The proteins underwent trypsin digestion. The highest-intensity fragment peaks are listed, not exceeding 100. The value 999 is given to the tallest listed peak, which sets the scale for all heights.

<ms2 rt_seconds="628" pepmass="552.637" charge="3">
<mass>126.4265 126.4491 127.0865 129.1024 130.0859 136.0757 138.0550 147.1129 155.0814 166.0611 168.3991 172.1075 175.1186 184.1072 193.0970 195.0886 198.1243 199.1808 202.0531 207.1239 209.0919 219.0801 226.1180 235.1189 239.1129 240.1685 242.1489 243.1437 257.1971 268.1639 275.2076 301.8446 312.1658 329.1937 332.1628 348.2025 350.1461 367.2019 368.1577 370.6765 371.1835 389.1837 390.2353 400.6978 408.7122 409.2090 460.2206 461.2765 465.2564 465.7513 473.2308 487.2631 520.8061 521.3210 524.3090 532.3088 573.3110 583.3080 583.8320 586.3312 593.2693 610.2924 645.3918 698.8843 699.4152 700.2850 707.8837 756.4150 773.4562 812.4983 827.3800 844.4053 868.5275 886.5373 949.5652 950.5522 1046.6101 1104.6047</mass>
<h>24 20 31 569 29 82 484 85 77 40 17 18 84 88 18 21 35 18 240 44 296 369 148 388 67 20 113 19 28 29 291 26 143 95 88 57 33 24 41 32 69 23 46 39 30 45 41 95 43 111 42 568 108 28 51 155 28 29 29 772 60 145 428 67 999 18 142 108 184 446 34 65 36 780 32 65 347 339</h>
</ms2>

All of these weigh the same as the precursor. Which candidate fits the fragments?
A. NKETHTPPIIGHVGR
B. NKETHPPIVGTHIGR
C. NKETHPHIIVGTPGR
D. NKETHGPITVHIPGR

Choice C, NKETHPHIIVGTPGR.

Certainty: 99%
Explained peaks: 175.1186 is y1, 226.1180 is b2-17, 243.1437 is b2, 312.1658 is y3-17, 329.1937 is y3, 348.2025 is internal-PHI, 350.1461 is internal-ETH-18, 368.1577 is internal-ETH, 473.2308 is b4, 487.2631 is y5, 583.8320 is y11-17(2+), 586.3312 is y6, 593.2693 is b5-17, 610.2924 is b5, 699.4152 is y7, 812.4983 is y8, 827.3800 is b7-17, 844.4053 is b7, 949.5652 is y9, 1046.6101 is y10
Probably mixed in: AM[Oxidation]LQLAADKK (2+), giving 147.1129 is y1, 219.0801 is b2, 275.2076 is y2, 332.1628 is b3, 390.2353 is y3, 460.2206 is b4, 532.3088 is y5, 645.3918 is y6, 773.4562 is y7, 886.5373 is y8